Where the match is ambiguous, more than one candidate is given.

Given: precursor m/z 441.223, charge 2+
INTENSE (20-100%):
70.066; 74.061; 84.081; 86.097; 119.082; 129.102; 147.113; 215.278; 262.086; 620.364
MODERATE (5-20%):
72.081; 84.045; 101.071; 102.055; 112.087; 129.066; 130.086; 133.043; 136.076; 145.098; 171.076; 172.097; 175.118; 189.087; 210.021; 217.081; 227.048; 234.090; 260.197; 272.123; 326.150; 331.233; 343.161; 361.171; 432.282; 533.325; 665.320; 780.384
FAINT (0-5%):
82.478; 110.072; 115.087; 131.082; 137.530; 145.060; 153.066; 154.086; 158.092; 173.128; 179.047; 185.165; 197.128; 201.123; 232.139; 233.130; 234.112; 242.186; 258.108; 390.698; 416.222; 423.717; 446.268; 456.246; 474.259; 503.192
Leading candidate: TC[+57.0215]STTALK (99%)
Monoisotopic mass: 880.4324 Da
Explained intensity: 51%
Neutral mass: 880.431 Da
Stretches of unproven order: none
Assigned peaks: a1+ = 74.06; immonium K-NH3 = 84.08; immonium L/I = 86.10; y1-H2O+ = 129.10; y1-NH3+ = 130.09; immonium C(cam) = 133.04; y1+ = 147.11; a2+ = 234.09; y2-H2O+ = 242.19; y2+ = 260.20; b2+ = 262.09; y3+ = 331.23; STTA internal = 361.17; y7++ = 390.70; y4+ = 432.28; y5+ = 533.33; y6+ = 620.36; y7+ = 780.38

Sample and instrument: Sample species: Homo sapiens. Sample details: material: activated CD4+ T cells; clinical group: healthy; extract: anti-V5 immunoprecipitation, in-gel tryptic digest. The protein sample was treated with trypsin for digestion. Mass spectrometer: Q Exactive HF. Fragmentation method: HCD.